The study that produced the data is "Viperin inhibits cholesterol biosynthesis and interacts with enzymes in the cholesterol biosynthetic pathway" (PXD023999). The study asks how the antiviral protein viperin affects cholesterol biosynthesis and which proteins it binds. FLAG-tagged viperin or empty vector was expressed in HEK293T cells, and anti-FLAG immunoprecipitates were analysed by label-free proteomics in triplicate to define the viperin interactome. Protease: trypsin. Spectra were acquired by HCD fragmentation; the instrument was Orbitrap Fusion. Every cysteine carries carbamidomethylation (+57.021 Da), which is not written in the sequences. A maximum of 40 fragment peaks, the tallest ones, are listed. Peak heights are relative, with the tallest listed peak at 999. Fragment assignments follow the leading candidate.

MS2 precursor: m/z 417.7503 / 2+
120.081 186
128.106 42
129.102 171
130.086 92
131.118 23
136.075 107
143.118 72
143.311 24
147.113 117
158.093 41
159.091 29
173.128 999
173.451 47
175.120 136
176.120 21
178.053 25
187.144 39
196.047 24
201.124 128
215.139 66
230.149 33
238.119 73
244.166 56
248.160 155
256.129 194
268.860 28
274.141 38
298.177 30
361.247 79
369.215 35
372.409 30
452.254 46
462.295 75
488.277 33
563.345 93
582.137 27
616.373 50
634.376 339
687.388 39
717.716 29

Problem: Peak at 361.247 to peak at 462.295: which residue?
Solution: gap=101.048; residue=threonine (T); residue mass=101.048

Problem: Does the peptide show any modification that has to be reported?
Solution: Modifications to report: none.

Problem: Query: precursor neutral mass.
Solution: 833.486 Da, the result of (m/z minus 1.00728) times 2.

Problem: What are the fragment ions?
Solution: 129.102 -> y1-H2O, 130.086 -> y1-NH3, 147.113 -> y1, 173.128 -> a2, 187.144 -> int TL-CO, 201.124 -> b2, 215.139 -> int TL, 230.149 -> y2-H2O, 244.166 -> a3, 248.160 -> y2, 256.129 -> int ATT-H2O, 274.141 -> int ATT, 361.247 -> y3, 462.295 -> y4, 563.345 -> y5, 616.373 -> y6-H2O, 634.376 -> y6

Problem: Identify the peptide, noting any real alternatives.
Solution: SLATTLTK (firm)

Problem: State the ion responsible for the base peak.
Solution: Peak m/z 173.128 -> a2: the first 2 residues (SL), charge 1+, minus CO.

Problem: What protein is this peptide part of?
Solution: Coatomer subunit beta (COPB1, P53618), residues 556 to 563.

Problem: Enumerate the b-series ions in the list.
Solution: b2.